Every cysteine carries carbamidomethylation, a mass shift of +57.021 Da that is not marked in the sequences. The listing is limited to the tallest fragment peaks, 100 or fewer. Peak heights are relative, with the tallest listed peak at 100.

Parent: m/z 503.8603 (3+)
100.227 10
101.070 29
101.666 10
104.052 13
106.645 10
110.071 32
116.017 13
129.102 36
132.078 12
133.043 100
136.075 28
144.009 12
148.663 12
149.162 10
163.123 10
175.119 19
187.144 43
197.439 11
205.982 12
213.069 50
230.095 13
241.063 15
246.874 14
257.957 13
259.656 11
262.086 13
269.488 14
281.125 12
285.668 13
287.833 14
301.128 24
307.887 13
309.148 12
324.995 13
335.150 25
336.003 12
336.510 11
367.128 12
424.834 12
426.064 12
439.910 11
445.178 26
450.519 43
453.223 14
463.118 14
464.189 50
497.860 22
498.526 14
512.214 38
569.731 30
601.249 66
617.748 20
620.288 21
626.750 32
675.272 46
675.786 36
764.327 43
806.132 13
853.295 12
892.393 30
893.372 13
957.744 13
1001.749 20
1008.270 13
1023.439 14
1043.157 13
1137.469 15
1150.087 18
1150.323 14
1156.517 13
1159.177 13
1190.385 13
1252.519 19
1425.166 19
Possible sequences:
1. CPNN[Deamidated]MQYHECR | 0.65
2. CPNNMQ[Deamidated]YHECR | 0.15
3. CPN[Deamidated]NMQYHECR | 0.15
Source protein: Mucin-5AC (MUC5AC, P98088) | Species: Homo sapiens
Assigned peaks for the leading candidate: 101.070 [imm(Q)] | 104.052 [imm(M)] | 110.071 [imm(H)] | 133.043 [a1] | 136.075 [imm(Y)] | 175.119 [y1] | 230.095 [a2] | 301.128 [y4(2+)] | 335.150 [y2] | 450.519 [y10(3+)] | 464.189 [y3] | 497.860 [parent-H2O(3+)] | 512.214 [y7(2+)] | 569.731 [y8(2+)] | 601.249 [y4] | 617.748 [y9-H2O(2+)] | 626.750 [y9(2+)] | 675.272 [y10(2+)] | 764.327 [y5]

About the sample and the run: Sampled organism(s): Homo sapiens. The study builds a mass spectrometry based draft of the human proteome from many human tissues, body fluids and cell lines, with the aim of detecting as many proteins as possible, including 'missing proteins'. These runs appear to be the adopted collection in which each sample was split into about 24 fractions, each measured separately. Protease used: trypsin. Fragmentation was carried out by HCD.